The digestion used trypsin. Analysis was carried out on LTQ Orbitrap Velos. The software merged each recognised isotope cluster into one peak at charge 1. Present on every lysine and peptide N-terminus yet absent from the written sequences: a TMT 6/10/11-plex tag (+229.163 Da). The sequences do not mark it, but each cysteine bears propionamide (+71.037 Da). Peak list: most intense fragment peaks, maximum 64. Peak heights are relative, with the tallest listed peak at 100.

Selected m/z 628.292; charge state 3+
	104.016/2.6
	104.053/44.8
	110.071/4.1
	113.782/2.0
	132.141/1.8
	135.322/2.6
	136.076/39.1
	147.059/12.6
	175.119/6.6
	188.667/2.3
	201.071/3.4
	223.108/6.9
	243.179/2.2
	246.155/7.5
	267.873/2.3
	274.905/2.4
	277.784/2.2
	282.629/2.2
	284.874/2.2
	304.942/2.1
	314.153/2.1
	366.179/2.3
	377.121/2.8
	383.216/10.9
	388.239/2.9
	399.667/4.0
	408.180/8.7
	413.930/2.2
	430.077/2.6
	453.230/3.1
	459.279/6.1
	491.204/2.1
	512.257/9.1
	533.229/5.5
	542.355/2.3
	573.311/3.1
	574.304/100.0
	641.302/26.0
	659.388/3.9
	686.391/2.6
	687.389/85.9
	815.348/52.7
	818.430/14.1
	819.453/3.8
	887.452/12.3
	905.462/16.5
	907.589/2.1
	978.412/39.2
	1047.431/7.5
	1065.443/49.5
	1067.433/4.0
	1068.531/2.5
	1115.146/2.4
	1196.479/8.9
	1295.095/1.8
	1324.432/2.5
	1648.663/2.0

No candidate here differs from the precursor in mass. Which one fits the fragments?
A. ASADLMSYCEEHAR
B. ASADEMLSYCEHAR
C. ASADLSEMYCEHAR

(A)
Looking at matched b and y ions, we get 18 for A, 7 for B and 9 for C.

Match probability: 0.99
Peak assignments: 104.053 -> imm M, 110.071 -> imm H, 136.076 -> imm Y, 175.119 -> y1, 246.155 -> y2, 383.216 -> y3, 388.239 -> b2, 399.667 -> y6-NH3^2, 408.180 -> y6^2, 459.279 -> b3, 512.257 -> y4, 533.229 -> y8^2, 574.304 -> b4, 641.302 -> y5, 687.389 -> b5, 815.348 -> y6, 818.430 -> b6, 887.452 -> b7-H2O, 905.462 -> b7, 978.412 -> y7, 1047.431 -> y8-H2O, 1065.443 -> y8, 1068.531 -> b8, 1196.479 -> y9